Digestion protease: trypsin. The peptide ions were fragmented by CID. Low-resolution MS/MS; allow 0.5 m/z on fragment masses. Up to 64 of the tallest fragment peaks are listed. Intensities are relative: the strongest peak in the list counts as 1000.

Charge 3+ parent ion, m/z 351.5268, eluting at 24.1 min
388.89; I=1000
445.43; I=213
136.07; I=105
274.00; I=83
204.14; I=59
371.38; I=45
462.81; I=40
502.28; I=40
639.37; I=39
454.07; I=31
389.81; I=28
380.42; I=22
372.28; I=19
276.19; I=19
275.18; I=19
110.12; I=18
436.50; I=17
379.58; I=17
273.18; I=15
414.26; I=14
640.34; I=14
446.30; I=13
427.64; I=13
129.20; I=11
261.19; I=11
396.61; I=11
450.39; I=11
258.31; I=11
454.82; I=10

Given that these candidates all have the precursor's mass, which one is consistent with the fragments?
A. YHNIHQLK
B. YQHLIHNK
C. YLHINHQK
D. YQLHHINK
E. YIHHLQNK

Final answer: E, YIHHLQNK. Matched b and y ions per candidate: 2 for A, 4 for B, 7 for C, 4 for D and 9 for E.

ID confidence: 99%
Assigned peaks:
136.07	Y immonium
388.89	y(6)++
445.43	y(7)++
454.07	b(7)++
502.28	y(4)
639.37	y(5)
640.34	y(5) 13C